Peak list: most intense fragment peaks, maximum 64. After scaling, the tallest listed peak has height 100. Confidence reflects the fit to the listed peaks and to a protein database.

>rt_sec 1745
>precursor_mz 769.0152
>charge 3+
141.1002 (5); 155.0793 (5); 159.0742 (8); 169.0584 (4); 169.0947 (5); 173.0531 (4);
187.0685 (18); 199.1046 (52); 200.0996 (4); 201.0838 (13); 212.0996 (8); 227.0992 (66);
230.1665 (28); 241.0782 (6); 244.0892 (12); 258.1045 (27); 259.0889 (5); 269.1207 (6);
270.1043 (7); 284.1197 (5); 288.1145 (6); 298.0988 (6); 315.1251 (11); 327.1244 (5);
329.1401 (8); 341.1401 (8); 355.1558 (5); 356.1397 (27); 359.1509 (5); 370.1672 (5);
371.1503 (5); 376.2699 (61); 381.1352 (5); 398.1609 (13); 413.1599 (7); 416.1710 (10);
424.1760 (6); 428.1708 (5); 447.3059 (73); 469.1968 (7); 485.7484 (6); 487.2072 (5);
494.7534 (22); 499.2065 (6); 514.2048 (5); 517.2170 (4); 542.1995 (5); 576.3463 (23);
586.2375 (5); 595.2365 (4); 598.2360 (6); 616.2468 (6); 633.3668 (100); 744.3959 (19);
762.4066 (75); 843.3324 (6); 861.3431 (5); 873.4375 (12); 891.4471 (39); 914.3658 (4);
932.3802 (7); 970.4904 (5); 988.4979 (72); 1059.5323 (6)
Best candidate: AGEASAESTGAADGAAPEEGEAK(+229.16) - 99%
Elemental formula: C90[13C]4H150N25[15N]O41; Calculated mass: 2304.0556 Da; Mass error: -13.8 ppm; Bonds covered: 15 of 22; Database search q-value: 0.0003; Protein's organism: Mus musculus; Residues whose order the peaks leave open: A1-E3, S8-G10, A12-A15
Assigned peaks: 376.27 is y1; 447.31 is y2; 576.35 is y3; 633.37 is y4; 762.41 is y5; 891.45 is y6; 988.50 is y7; 494.75 is y7++; 1059.53 is y8; 258.10 is b3; 329.14 is b4; 416.17 is b5; 487.21 is b6; 616.25 is b7; 861.34 is b10; 932.38 is b11; 744.40 is y5-H2O; 873.44 is y6-H2O; 970.49 is y7-H2O; 485.75 is y7-H2O++; 398.16 is b5-H2O; 469.20 is b6-H2O; 598.24 is b7-H2O; 843.33 is b10-H2O; 914.37 is b11-H2O; 141.10 is internal AP-CO; 159.07 is internal AS; 169.06 is internal GE-H2O; 169.09 is internal AP; 173.05 is internal DG; 187.07 is internal GE; 199.10 is internal PE-CO; 200.10 is internal GAA; 201.08 is internal EA; 227.10 is internal PE; 241.08 is internal EE-H2O; 244.09 is internal ADG; 259.09 is internal EE; 270.10 is internal EAS-H2O; 288.11 is internal EAS; 315.13 is internal GAAD; 356.14 is internal PEE; 359.15 is internal EASA; 413.16 is internal PEEG; 542.20 is internal PEEGE; 230.17 is cleaved tag

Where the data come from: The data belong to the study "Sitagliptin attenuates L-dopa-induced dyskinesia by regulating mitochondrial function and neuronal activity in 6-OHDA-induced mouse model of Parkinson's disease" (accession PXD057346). The sample was taken from Mus musculus. Conditions of this sample: run type: fraction series; material: striatum; mixed conditions: vehicle + L-dopa and sitagliptin + L-dopa; fraction: fraction 01. The sample was digested using trypsin. Spectra from Orbitrap Exploris 240, fragmentation method HCD.